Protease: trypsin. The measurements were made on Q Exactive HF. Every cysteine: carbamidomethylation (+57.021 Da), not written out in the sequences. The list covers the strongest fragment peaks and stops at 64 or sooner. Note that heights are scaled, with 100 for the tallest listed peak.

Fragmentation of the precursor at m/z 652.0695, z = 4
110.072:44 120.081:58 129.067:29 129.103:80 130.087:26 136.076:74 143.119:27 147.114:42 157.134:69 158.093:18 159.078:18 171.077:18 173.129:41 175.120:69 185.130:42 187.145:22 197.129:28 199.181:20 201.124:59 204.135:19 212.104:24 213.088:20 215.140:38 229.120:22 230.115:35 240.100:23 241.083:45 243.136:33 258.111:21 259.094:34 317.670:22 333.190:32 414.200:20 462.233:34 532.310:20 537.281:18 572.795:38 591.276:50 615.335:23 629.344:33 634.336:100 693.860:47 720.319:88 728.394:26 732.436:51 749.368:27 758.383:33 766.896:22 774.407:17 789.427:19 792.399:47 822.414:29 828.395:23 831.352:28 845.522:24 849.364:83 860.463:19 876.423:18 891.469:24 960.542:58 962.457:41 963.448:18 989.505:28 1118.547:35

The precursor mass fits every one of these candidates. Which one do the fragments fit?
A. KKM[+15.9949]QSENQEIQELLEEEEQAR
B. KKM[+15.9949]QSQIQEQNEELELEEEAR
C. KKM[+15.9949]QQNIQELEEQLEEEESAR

C, sequence KKM[+15.9949]QQNIQELEEQLEEEESAR.

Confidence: 99%
Interpreted peaks:
| m/z | ion |
|---|---|
| 129.103 | b2++ |
| 158.093 | y1-NH3+ |
| 175.120 | y1+ |
| 333.190 | y3+ |
| 462.233 | y4+ |
| 572.795 | b9++ |
| 591.276 | y5+ |
| 629.344 | b10++ |
| 693.860 | b11++ |
| 720.319 | y6+ |
| 758.383 | b12++ |
| 822.414 | b13++ |
| 831.352 | y7-H2O+ |
| 849.364 | y7+ |
| 962.457 | y8+ |